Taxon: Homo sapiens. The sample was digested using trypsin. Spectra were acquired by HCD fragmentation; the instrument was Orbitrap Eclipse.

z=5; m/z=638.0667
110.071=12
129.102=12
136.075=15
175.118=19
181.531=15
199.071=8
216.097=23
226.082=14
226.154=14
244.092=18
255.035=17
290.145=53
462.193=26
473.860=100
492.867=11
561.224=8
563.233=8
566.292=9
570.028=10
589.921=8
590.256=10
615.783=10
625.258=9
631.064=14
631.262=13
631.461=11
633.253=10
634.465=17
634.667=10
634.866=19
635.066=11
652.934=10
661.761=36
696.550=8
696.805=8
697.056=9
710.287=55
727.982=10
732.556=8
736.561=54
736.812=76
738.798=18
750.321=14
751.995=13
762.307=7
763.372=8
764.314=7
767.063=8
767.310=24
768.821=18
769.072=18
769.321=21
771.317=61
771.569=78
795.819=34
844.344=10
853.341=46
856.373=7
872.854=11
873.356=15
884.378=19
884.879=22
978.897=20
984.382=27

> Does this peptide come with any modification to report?
Yes. Present: carbamidomethylation on C3 and carbamidomethylation on C6.

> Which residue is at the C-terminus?
It is arginine (R).

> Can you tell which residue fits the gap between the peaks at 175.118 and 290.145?
The gap equals 115.027 and corresponds to aspartate (D), which has a residue mass of 115.027.

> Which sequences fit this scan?
NEC(cam)NQC(cam)KAPKPDGPGGGPGGSHMGGNYGDDR (confidence 0.99)

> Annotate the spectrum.
473.860 = y(14)^3, 710.287 = y(14)^2, 290.145 = y(2), 853.341 = y(8), 661.761 = y(13)^2, 795.819 = y(17)^2, 984.382 = y(9), 462.193 = y(4), 767.310 = y(16)^2, 216.097 = a(2), 884.879 = b(17)^2 iso1, 978.897 = y(21)^2, 175.118 = y(1), 634.866 = prec-17^5 iso1, 884.378 = b(17)^2, 738.798 = y(15)^2, 244.092 = b(2), 634.465 = prec-18^5, 873.356 = y(19)^2 iso1, 136.075 = immonium Y, 226.082 = b(2)-18, 750.321 = b(13)^2, 226.154 = PK internal, 110.071 = immonium H, 872.854 = y(19)^2, 492.867 = y(15)^3, 635.066 = prec-17^5 iso2, 590.256 = b(17)^3 iso1, 634.667 = prec-17^5, 844.344 = y(18)^2, 633.253 = y(12)^2, 727.982 = y(23)^3, 652.934 = y(21)^3, 625.258 = y(5), 561.224 = y(10)^2, 589.921 = b(17)^3, 563.233 = y(18)^3

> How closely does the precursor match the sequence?
We calculate m/z 638.0692, so the error is -4.0 ppm.

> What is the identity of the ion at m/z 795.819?
m/z 795.819 corresponds to y(17)^2, i.e. the last 17 residues (GGGPGGSHMGGNYGDDR), charge 2+.

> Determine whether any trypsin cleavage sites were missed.
Yes, 1; the enzyme did not cut after K7.

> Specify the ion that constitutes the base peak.
The peak at m/z 473.860 is assigned to y(14)^3, which represents the last 14 residues (PGGSHMGGNYGDDR), charge 3+.